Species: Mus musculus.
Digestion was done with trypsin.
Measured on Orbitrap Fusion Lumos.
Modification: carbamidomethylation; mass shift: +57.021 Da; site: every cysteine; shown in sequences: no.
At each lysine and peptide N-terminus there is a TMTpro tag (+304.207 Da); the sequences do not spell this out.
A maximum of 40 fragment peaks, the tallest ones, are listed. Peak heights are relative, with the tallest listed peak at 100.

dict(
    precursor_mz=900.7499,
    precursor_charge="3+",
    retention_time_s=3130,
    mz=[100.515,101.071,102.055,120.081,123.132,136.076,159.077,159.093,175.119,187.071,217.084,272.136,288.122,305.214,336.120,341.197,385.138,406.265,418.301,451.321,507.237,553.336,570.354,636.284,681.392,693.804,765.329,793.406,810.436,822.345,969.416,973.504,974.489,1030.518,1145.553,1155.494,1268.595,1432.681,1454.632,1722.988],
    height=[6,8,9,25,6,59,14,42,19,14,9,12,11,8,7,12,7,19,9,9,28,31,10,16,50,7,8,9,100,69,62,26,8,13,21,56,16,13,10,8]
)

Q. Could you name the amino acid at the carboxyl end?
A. R (arginine).

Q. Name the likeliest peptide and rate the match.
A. TFQEYGDTGEIWFGEESMNR
How sure: 0.99

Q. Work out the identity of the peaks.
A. 101.071 [immonium Q], 102.055 [immonium E], 120.081 [immonium F], 136.076 [immonium Y], 159.077 [int. TG], 159.093 [immonium W], 175.119 [y1], 187.071 [int. GE], 217.084 [int. DT], 272.136 [y2-NH3], 288.122 [int. TGE], 305.214 [cleaved tag], 336.120 [int. YGD], 406.265 [b1], 507.237 [y4], 553.336 [b2], 636.284 [y5], 681.392 [b3], 765.329 [y6], 793.406 [b4-NH3], 810.436 [b4], 822.345 [y7], 969.416 [y8], 973.504 [b5], 1030.518 [b6], 1145.553 [b7], 1155.494 [y9], 1268.595 [y10], 1432.681 [b10], 1454.632 [y12]

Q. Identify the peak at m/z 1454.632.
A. mz=1454.632; ion=y12; description=the last 12 residues (GEIWFGEESMNR), charge 1+